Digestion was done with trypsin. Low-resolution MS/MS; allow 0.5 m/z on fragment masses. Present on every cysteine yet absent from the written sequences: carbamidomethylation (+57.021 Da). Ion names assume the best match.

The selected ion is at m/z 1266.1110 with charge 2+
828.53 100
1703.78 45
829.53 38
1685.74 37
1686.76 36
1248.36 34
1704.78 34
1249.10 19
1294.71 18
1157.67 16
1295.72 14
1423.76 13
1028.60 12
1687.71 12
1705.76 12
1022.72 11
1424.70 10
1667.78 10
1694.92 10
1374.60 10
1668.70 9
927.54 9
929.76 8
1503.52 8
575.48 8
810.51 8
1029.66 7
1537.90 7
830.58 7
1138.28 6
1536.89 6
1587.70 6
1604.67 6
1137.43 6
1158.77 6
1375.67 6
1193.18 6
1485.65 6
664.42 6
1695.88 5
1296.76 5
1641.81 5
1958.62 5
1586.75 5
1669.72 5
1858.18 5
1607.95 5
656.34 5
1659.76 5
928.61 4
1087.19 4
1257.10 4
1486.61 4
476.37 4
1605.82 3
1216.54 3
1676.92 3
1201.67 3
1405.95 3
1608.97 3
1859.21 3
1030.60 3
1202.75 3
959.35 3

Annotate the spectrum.
476.37 is y4; 575.48 is y5 +V; 828.53 is y8 +PGV; 927.54 is y9 +V; 1028.60 is y10 +T; 1157.67 is y11 +E; 1294.71 is y12 +H; 1423.76 is y13 +E; 1536.89 is y14 +L; 1607.95 is y15 +A; 1694.92 is y16 +S; 1022.72 is y19^2+ +GEY; 1087.19 is y20^2+ +E; 1201.67 is y22^2+ +QT; 1374.60 is b12; 1503.52 is b13 +E; 1604.67 is b14 +T; 1703.78 is b15 +V; 810.51 is y8-H2O; 1676.92 is y16-H2O; 1485.65 is b13-H2O; 1586.75 is b14-H2O; 1587.70 is b14-NH3; 1685.74 is b15-H2O; 929.76 is y17^2+ or b17^2+; 1257.10 is precursor-H2O^2+; 829.53 is y8 isotope; 928.61 is y9 isotope; 1029.66 is y10 isotope; 1158.77 is y11 isotope; 1295.72 is y12 isotope; 1375.67 is b12 isotope; 1424.70 is y13 isotope; 1537.90 is y14 isotope; 1605.82 is b14 isotope; 1608.97 is y15 isotope; 1686.76 is b15-H2O isotope; 1695.88 is y16 isotope; 1704.78 is b15 isotope

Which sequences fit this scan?
- EQTEGEYSALEHETVPGVVESLK (confident, 99%)

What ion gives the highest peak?
m/z 828.53, ion y8, the last 8 residues (PGVVESLK), charge 1+.